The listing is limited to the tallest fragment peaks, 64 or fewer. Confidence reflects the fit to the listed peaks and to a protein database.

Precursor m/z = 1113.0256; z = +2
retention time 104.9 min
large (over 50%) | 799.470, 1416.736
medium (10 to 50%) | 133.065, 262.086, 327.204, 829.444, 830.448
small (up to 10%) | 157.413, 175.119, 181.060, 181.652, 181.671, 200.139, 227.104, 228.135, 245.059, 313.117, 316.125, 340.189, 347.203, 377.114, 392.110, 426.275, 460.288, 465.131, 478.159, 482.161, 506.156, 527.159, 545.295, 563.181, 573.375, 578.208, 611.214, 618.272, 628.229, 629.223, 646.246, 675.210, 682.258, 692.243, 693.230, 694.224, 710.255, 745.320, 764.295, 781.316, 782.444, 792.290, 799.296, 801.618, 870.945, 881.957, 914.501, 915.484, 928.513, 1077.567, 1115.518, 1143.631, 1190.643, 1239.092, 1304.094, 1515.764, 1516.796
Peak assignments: y1 at 175.119; internal PE at 227.104; b2-NH3 at 245.059; b2 at 262.086; b3-CH4SO at 313.117; internal PEL at 340.189; y3 at 347.203; b3 at 377.114; internal M[Oxidation]DE at 392.110; y4 at 460.288; a4 at 478.159; b4 at 506.156; b5 at 563.181; y5 at 573.375; b6-CH4SO at 646.246; b6-H2O at 692.243; b6-NH3 at 693.230; b6 at 710.255; b7-CH4SO at 745.320; y7-NH3 at 782.444; b7-NH3 at 792.290; y7 at 799.470; y8 at 914.501; y9 at 1077.567; y10 at 1190.643; y12 at 1416.736
Top candidate: NM[Oxidation]DEGFVPELYDPEILTAR (confidence 99%)
Mods: oxidation on M2
Chemical formula: C98H149N23O34S
Theoretical neutral mass: 2224.0358 Da
Precursor error: +0.4 ppm
Intensity explained: 60%
Cleavages seen: 14 of 18
Neutral mass: 2224.037 Da
Residues the ladder does not order: N1-M2, P8-E9, P13-E14, T17-A18
Probable co-eluting peptide: NIVVIGSGATAVTLVPALADSGAK, charge 2, m/z 1112.63; its peaks: b2 at 228.135; b3 at 327.204; b4 at 426.275; y9 at 829.444; y10 at 928.513

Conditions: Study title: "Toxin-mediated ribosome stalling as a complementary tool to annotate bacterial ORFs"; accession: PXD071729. Source organism: Mycobacterium tuberculosis H37Rv. The protease here was trypsin. Run on Orbitrap Eclipse.